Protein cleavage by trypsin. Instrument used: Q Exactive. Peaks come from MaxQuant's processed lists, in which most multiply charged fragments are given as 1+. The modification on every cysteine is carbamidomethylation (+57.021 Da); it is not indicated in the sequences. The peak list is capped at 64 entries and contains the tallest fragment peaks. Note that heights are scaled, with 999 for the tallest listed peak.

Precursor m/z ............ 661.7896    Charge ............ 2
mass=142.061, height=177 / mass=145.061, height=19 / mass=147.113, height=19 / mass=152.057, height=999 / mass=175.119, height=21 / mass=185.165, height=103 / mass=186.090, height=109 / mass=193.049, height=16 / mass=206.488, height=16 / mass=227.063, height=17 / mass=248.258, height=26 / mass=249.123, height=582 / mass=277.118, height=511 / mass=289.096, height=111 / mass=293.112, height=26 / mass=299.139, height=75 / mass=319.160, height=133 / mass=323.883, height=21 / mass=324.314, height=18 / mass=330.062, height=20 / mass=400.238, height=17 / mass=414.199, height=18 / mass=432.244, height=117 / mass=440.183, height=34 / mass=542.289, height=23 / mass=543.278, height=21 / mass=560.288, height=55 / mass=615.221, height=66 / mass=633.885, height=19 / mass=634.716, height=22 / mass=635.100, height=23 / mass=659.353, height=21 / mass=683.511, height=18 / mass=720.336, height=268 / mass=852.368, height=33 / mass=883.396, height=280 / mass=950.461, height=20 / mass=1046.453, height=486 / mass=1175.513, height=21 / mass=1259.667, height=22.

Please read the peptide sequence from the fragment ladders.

The precursor ion at m/z 661.7896 carries charge 2+, so its neutral mass is 1321.565 Da.

y series (read from the C-terminus; start 19.018, water plus a proton):
y1 147.113: +128.095 = K
y3 319.160: +172.047 = a gap (could be D + G, in either order)
y4 432.244: +113.084 = L/I
y6 720.336: +288.092 = a gap (could be C(+57.02) + Q, in either order)
y7 883.396: +163.060 = Y
y8 1046.453: +163.057 = Y
y9 1175.513: +129.060 = E
Taking the last y ion from MH+ leaves 147.06 = F

b series, read from the N-terminus, beginning at a proton (1.007):
b2 277.118: +276.111 = a gap (could be E + F, in either order)
b3 440.183: +163.065 = Y

These singly charged ions give only part of the sequence: FEYY<gap 288.092>L<gap 172.047>K. Any L could be I.

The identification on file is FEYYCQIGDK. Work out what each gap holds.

- C(+57.02)Q: calculated 288.089, observed 288.092
- GD: calculated 172.048, observed 172.047
Peptide mass: 1321.565 Da (calculated).

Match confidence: near certain
Annotated peaks:
ion	m/z
y1	147.113
a2	249.123
b2	277.118
internal-CQ	289.096
internal-EY	293.112
y3	319.160
internal-QIGD	414.199
y4	432.244
b3	440.183
y5-H2O	542.289
y5-NH3	543.278
internal-YYCQ	615.221
y6	720.336
y7	883.396
y8	1046.453
y9	1175.513